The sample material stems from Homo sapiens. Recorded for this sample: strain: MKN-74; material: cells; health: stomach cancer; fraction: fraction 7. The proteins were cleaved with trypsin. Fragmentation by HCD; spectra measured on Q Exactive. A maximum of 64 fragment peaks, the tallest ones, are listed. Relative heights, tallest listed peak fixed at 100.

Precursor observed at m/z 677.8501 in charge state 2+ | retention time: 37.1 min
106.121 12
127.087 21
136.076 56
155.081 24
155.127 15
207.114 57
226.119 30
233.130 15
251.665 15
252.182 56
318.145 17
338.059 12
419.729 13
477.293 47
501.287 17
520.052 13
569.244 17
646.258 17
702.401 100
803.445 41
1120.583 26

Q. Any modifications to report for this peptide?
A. Yes, specifically a heavy SILAC label on K12.

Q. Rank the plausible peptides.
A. AYGPYTPQPQPK[+8.0142], 99%

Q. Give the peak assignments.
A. 155.127 -> y1, 252.182 -> y2, 477.293 -> y4, 702.401 -> y6, 803.445 -> y7, 1120.583 -> y10, 207.114 -> a2, 127.087 -> internal-GP-CO, 155.081 -> internal-GP, 226.119 -> internal-PQ, 318.145 -> internal-YGP, 136.076 -> Imm-Y

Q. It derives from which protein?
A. Forkhead box protein C1 (FOXC1, Q12948), residues 63 to 74.